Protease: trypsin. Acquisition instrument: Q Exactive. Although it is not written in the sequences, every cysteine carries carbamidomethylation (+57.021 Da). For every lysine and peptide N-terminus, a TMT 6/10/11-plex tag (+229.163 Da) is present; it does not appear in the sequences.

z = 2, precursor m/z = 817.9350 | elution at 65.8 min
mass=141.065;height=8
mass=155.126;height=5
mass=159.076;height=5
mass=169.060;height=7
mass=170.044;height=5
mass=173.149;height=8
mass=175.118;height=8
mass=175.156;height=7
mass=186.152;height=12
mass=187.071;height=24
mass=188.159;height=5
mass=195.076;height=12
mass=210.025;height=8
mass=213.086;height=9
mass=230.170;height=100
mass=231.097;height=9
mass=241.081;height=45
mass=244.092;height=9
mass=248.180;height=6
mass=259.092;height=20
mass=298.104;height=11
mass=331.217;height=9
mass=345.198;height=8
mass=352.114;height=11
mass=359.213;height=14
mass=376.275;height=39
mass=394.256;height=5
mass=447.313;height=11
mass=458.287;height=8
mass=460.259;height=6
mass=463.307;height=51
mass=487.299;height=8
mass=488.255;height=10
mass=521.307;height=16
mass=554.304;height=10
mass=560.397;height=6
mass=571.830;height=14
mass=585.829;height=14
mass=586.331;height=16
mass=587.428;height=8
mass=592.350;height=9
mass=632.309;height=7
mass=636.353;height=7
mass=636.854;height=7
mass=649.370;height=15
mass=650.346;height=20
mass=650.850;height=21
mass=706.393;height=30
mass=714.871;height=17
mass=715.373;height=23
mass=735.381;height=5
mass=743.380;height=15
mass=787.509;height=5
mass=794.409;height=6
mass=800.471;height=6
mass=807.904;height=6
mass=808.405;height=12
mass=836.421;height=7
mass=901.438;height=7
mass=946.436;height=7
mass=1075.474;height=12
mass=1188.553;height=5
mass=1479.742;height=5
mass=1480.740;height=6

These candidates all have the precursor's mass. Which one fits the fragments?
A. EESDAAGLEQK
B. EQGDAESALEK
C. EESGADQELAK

Choice C (EESGADQELAK). b and y ion matches: 3 for A, 3 for B and 9 for C.

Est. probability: 0.99
Peaks accounted for:
* 230.170 = whole tag
* 376.275 = y1
* 359.213 = b1
* 1075.474 = b8
* 447.313 = y2
* 488.255 = b2
* 331.217 = a1
* 632.309 = b4
* 946.436 = b7
* 800.471 = y5-NH3
* 460.259 = a2
* 560.397 = y3
* 1188.553 = b9